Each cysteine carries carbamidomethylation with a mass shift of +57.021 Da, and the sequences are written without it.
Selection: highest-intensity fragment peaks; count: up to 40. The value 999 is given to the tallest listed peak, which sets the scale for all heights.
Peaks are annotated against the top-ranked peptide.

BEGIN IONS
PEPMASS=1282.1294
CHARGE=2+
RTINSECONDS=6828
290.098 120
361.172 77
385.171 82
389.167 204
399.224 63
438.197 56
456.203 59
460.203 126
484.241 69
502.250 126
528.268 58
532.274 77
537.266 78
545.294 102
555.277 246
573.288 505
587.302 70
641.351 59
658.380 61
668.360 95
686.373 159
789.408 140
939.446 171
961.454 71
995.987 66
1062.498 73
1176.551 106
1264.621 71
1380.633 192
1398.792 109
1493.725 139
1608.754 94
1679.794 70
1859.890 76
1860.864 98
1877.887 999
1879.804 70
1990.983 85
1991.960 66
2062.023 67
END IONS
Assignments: y5 = 532.274, y8 +SAV = 789.408, y10 +GD = 961.454, y11 +T = 1062.498, y12 +N = 1176.551, y14 +GF = 1380.633, y15 +L = 1493.725, y16 +D = 1608.754, y17 +A = 1679.794, y19 +PT = 1877.887, y19^2 = 939.446, y20 +L = 1990.983, y20^2 = 995.987, y21 +A = 2062.023, b3 +SSD = 290.098, b4 +V = 389.167, b5 +I = 502.250, b6 +A = 573.288, b7 +L = 686.373, y19-H2O = 1859.890, y19-NH3 = 1860.864, b5-H2O = 484.241, b6-H2O = 555.277, b7-H2O = 668.360, a4 = 361.172, a6 = 545.294, a7 = 658.380, int PTAD = 385.171, int DVIA = 399.224
Possible peptides:
1. SSDVIALPTADLGFNTGDSAVNEAAK (very strong)
Modifications: none; Monoisotopic mass: 2562.2449 Da; Cleavages seen: 14 of 25; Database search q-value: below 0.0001; Species: Nematostella vectensis; Observed mass: 2562.244 Da

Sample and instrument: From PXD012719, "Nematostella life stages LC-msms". The sample under study is from Nematostella vectensis. Enzyme: trypsin. Instrument = Q Exactive; fragmentation = HCD.